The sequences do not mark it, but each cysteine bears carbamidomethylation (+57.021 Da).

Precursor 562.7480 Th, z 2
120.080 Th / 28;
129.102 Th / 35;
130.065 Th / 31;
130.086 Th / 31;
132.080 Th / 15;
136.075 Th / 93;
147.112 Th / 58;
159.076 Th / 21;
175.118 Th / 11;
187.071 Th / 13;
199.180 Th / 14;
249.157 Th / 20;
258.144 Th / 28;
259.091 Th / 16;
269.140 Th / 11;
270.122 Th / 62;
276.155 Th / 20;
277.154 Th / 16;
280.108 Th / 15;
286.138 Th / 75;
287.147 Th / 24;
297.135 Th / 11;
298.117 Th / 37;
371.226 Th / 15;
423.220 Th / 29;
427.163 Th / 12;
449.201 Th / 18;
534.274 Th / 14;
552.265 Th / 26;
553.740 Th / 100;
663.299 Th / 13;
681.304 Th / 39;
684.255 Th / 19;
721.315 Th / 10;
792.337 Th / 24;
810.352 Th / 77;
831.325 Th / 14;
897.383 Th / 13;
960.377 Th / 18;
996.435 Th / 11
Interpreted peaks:
- 147.112: y1
- 276.155: y2
- 423.220: y3
- 552.265: y4
- 681.304: y5
- 810.352: y6
- 996.435: y7
- 129.102: y1-H2O
- 130.086: y1-NH3
- 258.144: y2-H2O
- 663.299: y5-H2O
- 792.337: y6-H2O
- 297.135: b2-H2O
- 298.117: b2-NH3
- 427.163: b3-NH3
- 684.255: b5-H2O
- 831.325: b6-H2O
- 960.377: b7-H2O
- 287.147: a2
- 553.740: prec-H2O++
- 259.091: int EE
- 120.080: F immonium
Proposed sequence: QWEEEFEK
Reliability: 99%
Matched intensity: 59%
Bonds covered: 7 of 7
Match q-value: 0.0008
Protein: EOG090X04TT (cox-15, Q22251)

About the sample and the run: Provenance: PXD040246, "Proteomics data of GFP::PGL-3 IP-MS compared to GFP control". The sample was taken from Caenorhabditis elegans. The digesting enzyme was trypsin. Instrument = Orbitrap Exploris 480; fragmentation = HCD.